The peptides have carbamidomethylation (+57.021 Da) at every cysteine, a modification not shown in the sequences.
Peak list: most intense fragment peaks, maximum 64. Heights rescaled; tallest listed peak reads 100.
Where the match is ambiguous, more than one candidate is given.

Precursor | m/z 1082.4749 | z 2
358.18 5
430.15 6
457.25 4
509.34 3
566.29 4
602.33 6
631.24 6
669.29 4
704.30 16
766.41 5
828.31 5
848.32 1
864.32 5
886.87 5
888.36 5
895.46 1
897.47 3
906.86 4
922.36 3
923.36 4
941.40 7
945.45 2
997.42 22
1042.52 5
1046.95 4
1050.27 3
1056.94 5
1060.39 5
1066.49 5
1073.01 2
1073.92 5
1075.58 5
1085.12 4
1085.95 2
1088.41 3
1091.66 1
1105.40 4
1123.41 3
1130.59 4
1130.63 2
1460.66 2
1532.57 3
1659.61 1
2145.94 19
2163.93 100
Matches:
1) AVNATCSCGNSFEFNSTLGK	probable, 90%
Modified residues: only the fixed ones
Formula: C89H138N26O33S2
Monoisotopic mass: 2162.9361 Da
Precursor mass error: -0.4 ppm
Cleavages seen: 8 of 19
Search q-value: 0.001
Labelled peaks:
- b5, 457.25
- y6-NH3, 602.33
- b7, 704.30
- y7, 766.41
- b8, 864.32
- y8, 895.46
- y18++, 997.42
- y9, 1042.52
- y19++, 1046.95
- b11-NH3, 1105.40
- y13, 1460.66

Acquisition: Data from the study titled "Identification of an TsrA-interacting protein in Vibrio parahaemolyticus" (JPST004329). Sample details: organism: Vibrio parahaemolyticus; strain: RIMD2210633. Peptides were generated by digestion with trypsin.